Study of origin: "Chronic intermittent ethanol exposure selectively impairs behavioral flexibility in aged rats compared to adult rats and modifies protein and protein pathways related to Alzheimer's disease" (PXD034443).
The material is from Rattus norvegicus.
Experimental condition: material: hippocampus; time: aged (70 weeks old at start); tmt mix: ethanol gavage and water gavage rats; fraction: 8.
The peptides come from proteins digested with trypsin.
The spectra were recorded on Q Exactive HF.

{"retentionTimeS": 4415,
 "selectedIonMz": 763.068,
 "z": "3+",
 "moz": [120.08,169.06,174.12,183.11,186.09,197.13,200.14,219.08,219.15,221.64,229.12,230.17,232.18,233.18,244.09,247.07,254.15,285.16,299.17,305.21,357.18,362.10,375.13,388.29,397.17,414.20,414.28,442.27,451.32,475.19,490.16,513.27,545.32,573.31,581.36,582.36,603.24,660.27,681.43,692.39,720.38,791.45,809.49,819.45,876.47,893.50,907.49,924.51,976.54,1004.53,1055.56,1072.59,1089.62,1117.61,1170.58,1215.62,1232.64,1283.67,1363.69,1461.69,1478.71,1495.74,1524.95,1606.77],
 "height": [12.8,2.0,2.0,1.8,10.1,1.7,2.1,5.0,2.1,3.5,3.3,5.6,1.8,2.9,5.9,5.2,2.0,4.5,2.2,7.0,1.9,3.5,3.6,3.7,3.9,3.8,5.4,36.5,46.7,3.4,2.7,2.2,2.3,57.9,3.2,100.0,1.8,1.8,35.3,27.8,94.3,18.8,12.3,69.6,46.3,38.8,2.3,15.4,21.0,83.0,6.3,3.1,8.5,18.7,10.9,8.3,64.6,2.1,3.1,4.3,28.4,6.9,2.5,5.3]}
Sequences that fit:
  [TMTpro]-HMFVGQIDMDQVMK[TMTpro]	confident
Modified residues: a TMTpro tag on the N-terminus and a TMTpro tag on K14 | Formula: C88[13C]14H165N21[15N]4O27S3 | Calculated mass: 2286.1820 Da | Matched intensity: 91% | Organism: Rattus norvegicus | Measured neutral mass: 2286.182 Da
Peaks accounted for: 582.36 y2+, 720.38 b3+, 1004.53 b6+, 819.45 b4+, 1232.64 b8+, 573.31 b2+, 451.32 y1+, 876.47 b5+, 442.27 b1+, 681.43 y3+, 1478.71 b10+, 692.39 a3+, 976.54 a6+, 791.45 a4+, 1117.61 b7+, 924.51 y5+, 120.08 immonium F, 809.49 y4+, 1170.58 y7+, 186.09 internal GQ, 1089.62 a7+, 1215.62 b8-NH3+, 305.21 whole tag, 1055.56 y6+, 244.09 internal DQ, 414.28 a1+, 1606.77 b11+, 247.07 internal DM, 219.08 internal DM-CO, 285.16 internal VGQ, 1461.69 b10-NH3+, 414.20 internal GQID, 375.13 internal MDQ, 221.64 b1++, 362.10 internal DMD, 475.19 internal IDMD, 229.12 internal ID, 1363.69 b9+, 490.16 internal DMDQ, 907.49 y5-NH3+, 545.32 a2+, 299.17 internal GQI, 1283.67 y8+, 357.18 internal QID